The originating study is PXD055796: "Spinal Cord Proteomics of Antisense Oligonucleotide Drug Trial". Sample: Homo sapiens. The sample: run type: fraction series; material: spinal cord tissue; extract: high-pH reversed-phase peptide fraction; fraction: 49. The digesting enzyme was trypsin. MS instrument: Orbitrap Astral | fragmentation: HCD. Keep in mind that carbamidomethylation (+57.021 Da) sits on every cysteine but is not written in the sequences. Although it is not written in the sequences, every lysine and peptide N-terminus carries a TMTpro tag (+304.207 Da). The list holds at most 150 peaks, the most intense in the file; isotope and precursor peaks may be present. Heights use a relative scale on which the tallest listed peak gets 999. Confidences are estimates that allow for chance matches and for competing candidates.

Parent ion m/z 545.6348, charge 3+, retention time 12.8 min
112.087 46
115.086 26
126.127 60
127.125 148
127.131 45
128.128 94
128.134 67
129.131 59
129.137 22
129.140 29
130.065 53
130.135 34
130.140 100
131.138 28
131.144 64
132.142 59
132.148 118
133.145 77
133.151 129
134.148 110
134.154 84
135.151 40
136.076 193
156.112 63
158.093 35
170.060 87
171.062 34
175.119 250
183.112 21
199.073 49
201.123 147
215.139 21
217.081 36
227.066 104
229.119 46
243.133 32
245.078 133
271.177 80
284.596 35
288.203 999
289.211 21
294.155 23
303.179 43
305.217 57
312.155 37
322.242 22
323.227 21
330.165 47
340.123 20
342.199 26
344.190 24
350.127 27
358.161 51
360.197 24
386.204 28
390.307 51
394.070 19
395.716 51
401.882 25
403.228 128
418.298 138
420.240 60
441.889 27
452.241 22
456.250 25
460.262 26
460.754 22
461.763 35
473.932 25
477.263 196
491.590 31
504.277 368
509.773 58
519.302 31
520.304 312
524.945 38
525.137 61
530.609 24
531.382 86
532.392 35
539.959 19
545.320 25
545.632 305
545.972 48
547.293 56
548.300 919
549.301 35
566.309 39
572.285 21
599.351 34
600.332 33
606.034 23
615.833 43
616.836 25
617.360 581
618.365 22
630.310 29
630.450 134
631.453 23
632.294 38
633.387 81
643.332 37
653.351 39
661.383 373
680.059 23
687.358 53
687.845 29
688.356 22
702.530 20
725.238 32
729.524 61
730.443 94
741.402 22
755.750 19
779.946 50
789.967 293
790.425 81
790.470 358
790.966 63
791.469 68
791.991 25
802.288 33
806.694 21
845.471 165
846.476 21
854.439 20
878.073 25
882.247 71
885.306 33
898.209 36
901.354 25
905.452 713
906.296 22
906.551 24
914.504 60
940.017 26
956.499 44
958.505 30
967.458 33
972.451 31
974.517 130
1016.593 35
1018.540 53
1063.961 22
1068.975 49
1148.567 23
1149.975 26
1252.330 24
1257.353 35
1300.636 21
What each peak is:
m/z 175.119: y1
m/z 288.203: y2
m/z 403.228: y3
m/z 504.277: y4
m/z 617.360: y5
m/z 730.443: y6
m/z 845.471: y7
m/z 974.517: y8
m/z 420.240: b1
m/z 477.263: b2
m/z 548.300: b3
m/z 661.383: b4
m/z 790.425: b5
m/z 905.452: b6
m/z 1018.540: b7
m/z 158.093: y1-NH3
m/z 271.177: y2-NH3
m/z 386.204: y3-NH3
m/z 599.351: y5-H2O
m/z 600.332: y5-NH3
m/z 956.499: y8-H2O
m/z 520.304: a3
m/z 633.387: a4
m/z 539.959: precursor-NH3+++
m/z 545.632: precursor+++
m/z 199.073: internal TD-H2O
m/z 201.123: internal DI-CO
m/z 215.139: internal IT
m/z 217.081: internal TD
m/z 227.066: internal ED-H2O
m/z 229.119: internal DI
m/z 243.133: internal IE
m/z 245.078: internal ED
m/z 312.155: internal ITD-H2O
m/z 330.165: internal ITD
m/z 342.199: internal DII
m/z 358.161: internal IED
m/z 112.087: immonium R-NH3
m/z 126.127: tag reporter
m/z 127.125: tag reporter
m/z 127.131: tag reporter
m/z 128.128: tag reporter
m/z 128.134: tag reporter
m/z 129.131: tag reporter
m/z 129.137: tag reporter
m/z 129.140: tag reporter
m/z 130.135: tag reporter
m/z 130.140: tag reporter
m/z 131.138: tag reporter
m/z 131.144: tag reporter
m/z 132.142: tag reporter
m/z 132.148: tag reporter
m/z 133.145: tag reporter
m/z 133.151: tag reporter
m/z 134.148: tag reporter
m/z 134.154: tag reporter
m/z 135.151: tag reporter
m/z 549.301: b3 isotope
m/z 618.365: y5 isotope
m/z 846.476: y7 isotope
Possible sequences:
1) DGAIEDIITDLR | firm, 99%
Formula: C64[13C]7H120N16[15N]2O25
Share of listed intensity explained: 67%
Bonds covered: 11 of 11
Residues whose order the peaks leave open: none